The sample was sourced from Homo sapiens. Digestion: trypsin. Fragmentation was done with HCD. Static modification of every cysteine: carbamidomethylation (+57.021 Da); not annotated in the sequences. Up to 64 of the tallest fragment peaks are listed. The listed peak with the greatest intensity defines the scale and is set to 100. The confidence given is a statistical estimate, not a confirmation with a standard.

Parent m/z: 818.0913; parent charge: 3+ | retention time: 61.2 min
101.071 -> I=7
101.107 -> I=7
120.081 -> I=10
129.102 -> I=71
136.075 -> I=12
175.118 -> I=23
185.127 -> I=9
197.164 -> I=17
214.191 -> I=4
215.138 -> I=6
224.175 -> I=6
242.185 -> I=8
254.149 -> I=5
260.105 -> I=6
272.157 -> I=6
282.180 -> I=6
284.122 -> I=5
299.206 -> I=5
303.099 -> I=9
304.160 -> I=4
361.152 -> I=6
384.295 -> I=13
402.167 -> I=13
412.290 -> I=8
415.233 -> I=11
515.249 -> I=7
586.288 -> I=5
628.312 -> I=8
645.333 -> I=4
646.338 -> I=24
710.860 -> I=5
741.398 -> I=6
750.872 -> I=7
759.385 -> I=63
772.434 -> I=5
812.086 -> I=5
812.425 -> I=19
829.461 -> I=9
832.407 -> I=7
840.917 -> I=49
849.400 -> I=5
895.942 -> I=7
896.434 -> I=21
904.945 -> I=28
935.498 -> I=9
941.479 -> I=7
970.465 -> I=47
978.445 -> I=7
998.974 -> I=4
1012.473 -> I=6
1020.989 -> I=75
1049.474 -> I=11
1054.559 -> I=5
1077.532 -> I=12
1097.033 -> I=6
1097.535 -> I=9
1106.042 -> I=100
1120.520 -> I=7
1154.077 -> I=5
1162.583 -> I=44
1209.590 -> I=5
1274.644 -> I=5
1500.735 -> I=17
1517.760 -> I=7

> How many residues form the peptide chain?
It contains 21 residues.

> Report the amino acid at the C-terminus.
R = arginine.

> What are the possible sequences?
KLGLTMQYPEGYLEALANRER
Match confidence: confident
Other possibilities: none in contention

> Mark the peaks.
1106.042 y19++, 1020.989 y17++, 759.385 y13++, 840.917 y14++, 970.465 y16++, 1162.583 y20++, 904.945 y15++, 646.338 y11++, 175.118 y1, 896.434 y15-NH3++, 1500.735 y13-NH3, 384.295 a4, 136.075 immonium Y, 1077.532 y18++, 415.233 y7++, 185.127 AL internal, 829.461 y7, 935.498 b8, 1097.535 y19-NH3++, 412.290 b4, 628.312 y5-NH3, 242.185 b2, 941.479 y8-NH3, 750.872 y13-NH3++, 832.407 y14-NH3++, 101.071 immonium Q, 101.107 a1, 1517.760 y13, 361.152 TMQ internal, 272.157 GLT internal, 260.105 MQ internal, 224.175 b2-H2O, 282.180 b3-NH3, 1012.473 y17-NH3++, 741.398 y6-NH3, 1097.033 y19-H2O++, 215.138 LT internal, 284.122 PEG internal, 1054.559 y9-NH3, 710.860 y12++, 772.434 b7, 254.149 GLT-H2O internal, 812.086 precursor-H2O+++, 1274.644 y11-NH3, 1154.077 y20-NH3++, 299.206 b3, 214.191 a2, 304.160 y2, 645.333 y5

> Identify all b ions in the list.
b2, b3, b4, b7 and b8.

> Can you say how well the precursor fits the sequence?
From the calculated m/z, 818.0933, an error of -2.4 ppm follows.